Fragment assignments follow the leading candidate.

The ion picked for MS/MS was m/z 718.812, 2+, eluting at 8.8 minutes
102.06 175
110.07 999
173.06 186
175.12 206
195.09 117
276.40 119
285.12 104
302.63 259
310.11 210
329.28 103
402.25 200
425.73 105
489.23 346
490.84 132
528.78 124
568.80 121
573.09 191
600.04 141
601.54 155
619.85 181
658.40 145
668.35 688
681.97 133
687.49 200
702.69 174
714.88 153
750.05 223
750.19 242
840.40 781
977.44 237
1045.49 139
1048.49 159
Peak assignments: 175.12 y(1) +R | 402.25 y(3) +VQ | 668.35 y(5) +HE | 840.40 y(7) +GD | 977.44 y(8) +H | 489.23 y(8) 2+ | 1048.49 y(9) +A | 173.06 b(2) +GD | 195.09 int. HG | 310.11 int. HGD | 102.06 imm. E | 110.07 imm. H
First choice: GDESAHGDHEVQR
P(correct): 99%
Modifications: none
Calculated mass: 1435.6076 Da
Share of listed intensity explained: 58%
Bond coverage: 7 of 12
Source protein: 26S protease regulatory subunit 7, putative (PF3D7_1311500, Q8IEK3)
Taxon: Plasmodium falciparum
Observed mass: 1435.609 Da

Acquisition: Species: Plasmodium falciparum 3D7. The sample: genotype: episomal PfRbx1-myc expression; treatment: Myc-Trap immunoprecipitation; extract: anti-Myc immunoprecipitate eluate. The digesting enzyme was trypsin. Peptides were fragmented with HCD and the spectra were recorded on Q Exactive HF.